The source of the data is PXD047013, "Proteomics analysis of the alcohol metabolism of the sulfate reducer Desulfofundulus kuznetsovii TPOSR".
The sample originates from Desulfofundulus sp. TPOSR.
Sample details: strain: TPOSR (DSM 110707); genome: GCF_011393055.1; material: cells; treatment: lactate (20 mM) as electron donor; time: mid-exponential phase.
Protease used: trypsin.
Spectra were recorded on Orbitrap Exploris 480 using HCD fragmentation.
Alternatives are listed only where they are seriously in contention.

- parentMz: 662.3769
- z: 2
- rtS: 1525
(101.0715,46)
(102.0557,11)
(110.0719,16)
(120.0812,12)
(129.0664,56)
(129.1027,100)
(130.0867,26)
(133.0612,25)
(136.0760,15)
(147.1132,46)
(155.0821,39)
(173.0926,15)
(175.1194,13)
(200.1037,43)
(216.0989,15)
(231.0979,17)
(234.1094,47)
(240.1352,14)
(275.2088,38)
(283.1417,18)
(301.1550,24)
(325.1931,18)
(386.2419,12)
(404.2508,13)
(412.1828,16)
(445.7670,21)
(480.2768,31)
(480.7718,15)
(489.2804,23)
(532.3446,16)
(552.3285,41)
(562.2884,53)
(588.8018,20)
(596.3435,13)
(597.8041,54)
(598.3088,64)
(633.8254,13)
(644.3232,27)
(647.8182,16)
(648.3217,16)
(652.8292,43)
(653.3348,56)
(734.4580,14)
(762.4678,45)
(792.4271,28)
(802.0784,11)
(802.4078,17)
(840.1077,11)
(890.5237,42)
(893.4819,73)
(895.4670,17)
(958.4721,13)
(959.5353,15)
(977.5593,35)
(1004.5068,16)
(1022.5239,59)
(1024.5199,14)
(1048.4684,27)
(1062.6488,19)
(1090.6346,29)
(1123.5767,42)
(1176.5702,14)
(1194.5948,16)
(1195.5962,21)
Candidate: GGRIPAPIQSLTN
Reliability: firm, 99%
Modified residues: none; Monoisotopic mass: 1322.7306 Da; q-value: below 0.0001
Labelled peaks: 562.2884 -> y5, 234.1094 -> y2, 101.0715 -> immonium Q, 762.4678 -> b8, 890.5237 -> b9, 552.3285 -> b6, 977.5593 -> b10, 480.2768 -> b10-H2O++, 1090.6346 -> b11, 133.0612 -> y1, 489.2804 -> b10++, 445.7670 -> b9++, 1062.6488 -> a11, 325.1931 -> b7++, 216.0989 -> y2-H2O, 480.7718 -> b10-NH3++, 959.5353 -> b10-H2O, 596.3435 -> b12++